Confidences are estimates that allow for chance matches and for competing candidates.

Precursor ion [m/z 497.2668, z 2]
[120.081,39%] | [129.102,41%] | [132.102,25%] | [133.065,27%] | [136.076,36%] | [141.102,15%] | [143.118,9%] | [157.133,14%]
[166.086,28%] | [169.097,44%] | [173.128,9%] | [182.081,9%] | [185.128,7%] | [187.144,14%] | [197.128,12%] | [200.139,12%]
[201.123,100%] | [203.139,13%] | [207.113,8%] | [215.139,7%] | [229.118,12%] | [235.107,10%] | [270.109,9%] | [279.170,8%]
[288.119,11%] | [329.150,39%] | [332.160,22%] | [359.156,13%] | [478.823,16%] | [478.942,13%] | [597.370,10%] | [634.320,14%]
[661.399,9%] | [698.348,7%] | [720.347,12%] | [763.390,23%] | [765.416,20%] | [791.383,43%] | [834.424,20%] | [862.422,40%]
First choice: DIDTAAKFI 60% / LTGAVDYAAI 20%
More than one sequence is compatible with the scan.
Measured neutral mass: 992.519 Da
Interpreted peaks (best match): 120.081 -> F immonium, 132.102 -> y1+, 201.123 -> a2+, 229.118 -> b2+, 270.109 -> DTA-H2O internal, 279.170 -> y2+, 288.119 -> DTA internal, 359.156 -> DTAA internal, 765.416 -> y7+, 862.422 -> b8+

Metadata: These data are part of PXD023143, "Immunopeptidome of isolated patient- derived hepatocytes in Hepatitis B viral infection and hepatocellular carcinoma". The material is from Homo sapiens. The sample: extract: HLA-I bound peptides (immunoprecipitation). No protease was added before measurement. How were the spectra acquired? On Orbitrap Fusion Lumos, using HCD.